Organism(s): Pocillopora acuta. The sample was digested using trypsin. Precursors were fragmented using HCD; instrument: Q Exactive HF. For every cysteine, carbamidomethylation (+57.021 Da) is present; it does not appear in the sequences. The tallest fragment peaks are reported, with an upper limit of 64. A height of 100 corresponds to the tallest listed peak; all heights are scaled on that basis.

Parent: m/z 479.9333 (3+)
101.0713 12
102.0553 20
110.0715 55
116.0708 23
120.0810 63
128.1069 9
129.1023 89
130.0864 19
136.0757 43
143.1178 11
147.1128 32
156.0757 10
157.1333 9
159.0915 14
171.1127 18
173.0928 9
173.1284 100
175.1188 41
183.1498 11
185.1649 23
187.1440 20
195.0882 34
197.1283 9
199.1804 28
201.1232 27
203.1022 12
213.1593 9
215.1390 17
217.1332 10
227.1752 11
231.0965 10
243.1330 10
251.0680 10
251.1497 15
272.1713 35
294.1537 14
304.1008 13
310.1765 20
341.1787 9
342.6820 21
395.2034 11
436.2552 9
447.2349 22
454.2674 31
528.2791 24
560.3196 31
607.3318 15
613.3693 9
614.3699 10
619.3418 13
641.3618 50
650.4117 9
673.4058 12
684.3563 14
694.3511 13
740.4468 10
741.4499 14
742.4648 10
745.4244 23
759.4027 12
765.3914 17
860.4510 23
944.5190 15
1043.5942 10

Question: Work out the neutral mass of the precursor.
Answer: 1436.778 Da, i.e. (m/z − 1.00728) × 3.

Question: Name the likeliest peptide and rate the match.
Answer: SLGHVAEAILHYK [0.99]

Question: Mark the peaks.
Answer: [(147.1128, "y1"), (310.1765, "y2"), (447.2349, "y3"), (560.3196, "y4"), (673.4058, "y5"), (944.5190, "y8"), (1043.5942, "y9"), (619.3418, "y11^2"), (201.1232, "b2"), (395.2034, "b4"), (694.3511, "b7"), (765.3914, "b8"), (129.1023, "y1-H2O"), (130.0864, "y1-NH3"), (173.1284, "a2"), (294.1537, "internal GHV"), (102.0553, "immonium E"), (110.0715, "immonium H"), (136.0757, "immonium Y")]